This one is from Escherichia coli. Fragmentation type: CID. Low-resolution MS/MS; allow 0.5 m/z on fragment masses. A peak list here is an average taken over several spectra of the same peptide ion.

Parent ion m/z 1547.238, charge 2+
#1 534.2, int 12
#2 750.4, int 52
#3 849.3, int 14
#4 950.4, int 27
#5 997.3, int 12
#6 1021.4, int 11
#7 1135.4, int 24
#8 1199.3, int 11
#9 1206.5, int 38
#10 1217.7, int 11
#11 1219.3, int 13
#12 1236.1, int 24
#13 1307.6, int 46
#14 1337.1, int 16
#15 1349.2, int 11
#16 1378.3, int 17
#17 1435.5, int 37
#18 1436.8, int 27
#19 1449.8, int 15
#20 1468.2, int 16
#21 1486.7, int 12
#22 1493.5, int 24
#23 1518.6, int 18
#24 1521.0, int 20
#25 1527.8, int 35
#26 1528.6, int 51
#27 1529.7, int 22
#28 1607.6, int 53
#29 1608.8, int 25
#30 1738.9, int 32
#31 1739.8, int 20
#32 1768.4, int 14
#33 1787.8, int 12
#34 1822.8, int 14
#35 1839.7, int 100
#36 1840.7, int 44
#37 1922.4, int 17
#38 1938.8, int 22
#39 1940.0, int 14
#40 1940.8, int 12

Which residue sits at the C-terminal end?
Lysine [K].

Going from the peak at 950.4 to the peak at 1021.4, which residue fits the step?
Subtraction gives 71.0, which matches the residue mass of alanine (A) (71.0).

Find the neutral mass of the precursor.
First m/z − 1.00728, then × 2: 3092.461 Da.

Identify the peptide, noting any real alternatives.
YYAVTVANDGTVTMATGATANATVTDANTTK - 99%

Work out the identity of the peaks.
534.2	y5
750.4	y7
849.3	y8
950.4	y9
997.3	b9
1021.4	y10
1135.4	y11
1199.3	y25^2
1206.5	y12
1307.6	y13
1378.3	y14
1435.5	y15
1486.7	b14
1518.6	y16-H2O
1607.6	y17
1738.9	y18
1739.8	y18 13C
1822.8	y19-NH3
1839.7	y19
1840.7	y19 13C
1938.8	y20
1940.0	y20 13C